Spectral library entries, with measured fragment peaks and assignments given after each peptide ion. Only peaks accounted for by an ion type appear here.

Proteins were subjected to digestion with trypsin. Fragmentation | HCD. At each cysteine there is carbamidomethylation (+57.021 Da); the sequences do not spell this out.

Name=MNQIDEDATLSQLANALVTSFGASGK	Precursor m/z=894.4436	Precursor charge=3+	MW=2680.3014
m/z | I(rel) | label
754.3730 | 100 | y8
853.4412 | 96 | y9
966.5262 | 69 | y10
374.1500 | 63 | b3
1151.6010 | 56 | y12
1222.6466 | 51 | y13
653.3268 | 48 | y7
419.2259 | 44 | y5
566.2947 | 36 | y6
1000.4042 | 31 | b9-H2O
291.1668 | 29 | y3
216.0982 | 25 | int. SQ
487.2311 | 24 | b4
1037.5620 | 24 | y11
1001.3848 | 23 | b9-NH3
246.0901 | 20 | b2
846.3323 | 18 | b7
1335.7178 | 17 | y14
1018.4149 | 17 | b9
299.1716 | 17 | int. LAN
243.1080 | 12 | int. NQ
362.2032 | 12 | y4
917.3641 | 12 | b8
186.0878 | 12 | int. AN
736.3684 | 11 | y8-H2O
602.2574 | 11 | b5
1131.4829 | 10 | b10
257.1245 | 10 | int. ANA
329.1808 | 10 | int. LSQ
1205.6183 | 10 | y13-NH3
714.2817 | 9 | b6-NH3
204.1346 | 9 | y2
1114.4812 | 8 | b10-NH3
900.3398 | 8 | b8-NH3
360.1039 | 8 | int. DED
370.2107 | 7 | int. LANA
1200.5198 | 7 | b11-H2O
214.1553 | 7 | int. QI-CO
356.1956 | 6 | int. NQI
242.1498 | 6 | int. QI
346.1529 | 6 | a3
427.2308 | 6 | y9^2
1550.8071 | 6 | y16
Conf.: 99%

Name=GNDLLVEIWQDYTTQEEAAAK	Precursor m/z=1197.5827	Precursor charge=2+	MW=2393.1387
m/z | I(rel) | label
1540.6976 | 100 | y13
287.0983 | 56 | b3
1782.8108 | 55 | y15
1653.7881 | 53 | y14
1111.5293 | 51 | y10
513.2674 | 49 | b5
948.4579 | 44 | y9
400.1831 | 43 | b4
383.1568 | 43 | b4-NH3
847.4208 | 39 | y8
1354.6199 | 35 | y12
489.2674 | 30 | y5
289.1880 | 27 | y3
342.2032 | 23 | int. DLL
741.3844 | 22 | b7
201.1225 | 21 | y2-NH3
229.1178 | 20 | int. DL
172.0722 | 19 | b2
Conf.: 99%

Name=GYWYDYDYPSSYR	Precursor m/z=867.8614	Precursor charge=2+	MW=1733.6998
m/z | I(rel) | label
159.0920 | 100 | immonium W
772.3630 | 49 | y6
609.3000 | 39 | y5
136.0759 | 28 | immonium Y
1329.5486 | 24 | y10 iso1
1328.5508 | 24 | y10
1165.4717 | 23 | y9
1050.4613 | 21 | y8
887.3878 | 17 | y7
175.1194 | 16 | y1
193.0975 | 16 | a2
407.1738 | 11 | b3
185.0926 | 5 | int. PS
251.1034 | 5 | int. SY
465.1761 | 5 | int. WYD
755.3359 | 5 | y6-NH3
167.0821 | 4 | int. PS-H2O
425.2166 | 4 | y3
1514.6285 | 4 | y11
221.0926 | 4 | b2
592.2764 | 4 | y5-NH3
Conf.: 99%